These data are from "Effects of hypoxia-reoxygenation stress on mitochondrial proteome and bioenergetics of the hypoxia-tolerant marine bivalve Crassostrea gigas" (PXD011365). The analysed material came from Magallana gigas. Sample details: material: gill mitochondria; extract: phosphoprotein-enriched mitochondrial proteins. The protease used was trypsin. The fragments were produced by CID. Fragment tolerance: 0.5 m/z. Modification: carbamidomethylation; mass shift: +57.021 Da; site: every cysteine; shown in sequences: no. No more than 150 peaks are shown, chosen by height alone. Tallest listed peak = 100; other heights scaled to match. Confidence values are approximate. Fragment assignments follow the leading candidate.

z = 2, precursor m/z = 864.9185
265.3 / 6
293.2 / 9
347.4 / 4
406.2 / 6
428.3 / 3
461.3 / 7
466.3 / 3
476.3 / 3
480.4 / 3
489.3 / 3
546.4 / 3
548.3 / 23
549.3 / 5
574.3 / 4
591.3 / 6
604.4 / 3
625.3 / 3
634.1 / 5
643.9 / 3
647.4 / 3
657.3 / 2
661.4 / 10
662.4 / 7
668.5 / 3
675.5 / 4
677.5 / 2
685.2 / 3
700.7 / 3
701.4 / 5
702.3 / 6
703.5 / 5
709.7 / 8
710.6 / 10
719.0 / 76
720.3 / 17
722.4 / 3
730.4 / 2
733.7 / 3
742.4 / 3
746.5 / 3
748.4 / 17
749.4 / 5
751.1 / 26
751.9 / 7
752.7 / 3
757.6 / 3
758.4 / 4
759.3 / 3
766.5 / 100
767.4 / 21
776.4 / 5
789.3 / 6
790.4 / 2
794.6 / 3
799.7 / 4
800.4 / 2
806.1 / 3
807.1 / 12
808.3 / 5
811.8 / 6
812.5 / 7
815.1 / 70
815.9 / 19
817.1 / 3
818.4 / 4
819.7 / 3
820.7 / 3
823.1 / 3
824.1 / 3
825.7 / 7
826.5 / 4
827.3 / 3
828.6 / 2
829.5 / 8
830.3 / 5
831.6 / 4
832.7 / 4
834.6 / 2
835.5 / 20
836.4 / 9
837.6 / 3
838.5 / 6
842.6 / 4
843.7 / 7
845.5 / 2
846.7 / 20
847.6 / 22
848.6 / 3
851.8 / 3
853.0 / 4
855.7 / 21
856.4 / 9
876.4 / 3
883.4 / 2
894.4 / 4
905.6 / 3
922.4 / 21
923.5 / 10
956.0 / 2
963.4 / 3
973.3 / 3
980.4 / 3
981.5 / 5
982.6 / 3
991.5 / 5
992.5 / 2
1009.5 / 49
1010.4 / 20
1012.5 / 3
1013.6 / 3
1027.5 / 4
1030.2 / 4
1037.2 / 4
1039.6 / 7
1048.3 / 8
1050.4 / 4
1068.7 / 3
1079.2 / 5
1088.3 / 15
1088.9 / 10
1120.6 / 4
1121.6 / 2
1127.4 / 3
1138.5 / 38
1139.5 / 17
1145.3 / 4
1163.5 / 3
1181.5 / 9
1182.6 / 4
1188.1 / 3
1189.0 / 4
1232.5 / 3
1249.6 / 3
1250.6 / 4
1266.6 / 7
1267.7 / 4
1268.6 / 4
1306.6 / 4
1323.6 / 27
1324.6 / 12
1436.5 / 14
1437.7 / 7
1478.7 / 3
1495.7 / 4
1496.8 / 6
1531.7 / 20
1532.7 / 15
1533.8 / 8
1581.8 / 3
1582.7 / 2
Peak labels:
293.2 → b2
406.2 → b3
461.3 → y4
548.3 → y5
549.3 → y5 M+1
574.3 → b5-NH3
591.3 → b5
661.4 → y6
702.3 → b6-H2O
719.0 → y14++
720.3 → b6
730.4 → y7-H2O
748.4 → y7
749.4 → y7 M+1
789.3 → b7-H2O
818.4 → y8-NH3
835.5 → y8
836.4 → y8 M+1
855.7 → p-H2O++
876.4 → b8-H2O
894.4 → b8
922.4 → y9
923.5 → y9 M+1
963.4 → b9-H2O
981.5 → b9
982.6 → b9 M+1
991.5 → y10-H2O
1009.5 → y10
1010.4 → y10 M+1
1050.4 → b10-H2O
1120.6 → y11-H2O
1138.5 → y11
1139.5 → y11 M+1
1163.5 → b11-H2O
1181.5 → b11
1182.6 → b11 M+1
1250.6 → b12-H2O
1266.6 → y12
1267.7 → y12 M+1
1306.6 → y13-NH3
1323.6 → y13
1324.6 → y13 M+1
1478.7 → b14-NH3
1495.7 → b14
Peptide: YELGQESSSSLSNLSK
Posterior probability: 99%
Also possible: none
Error: +0.6 ppm | Share of listed intensity explained: 41% | Cleavages seen: 12 of 15 | Order not shown by the fragments: Y1-E2, N13-L14, S15-K16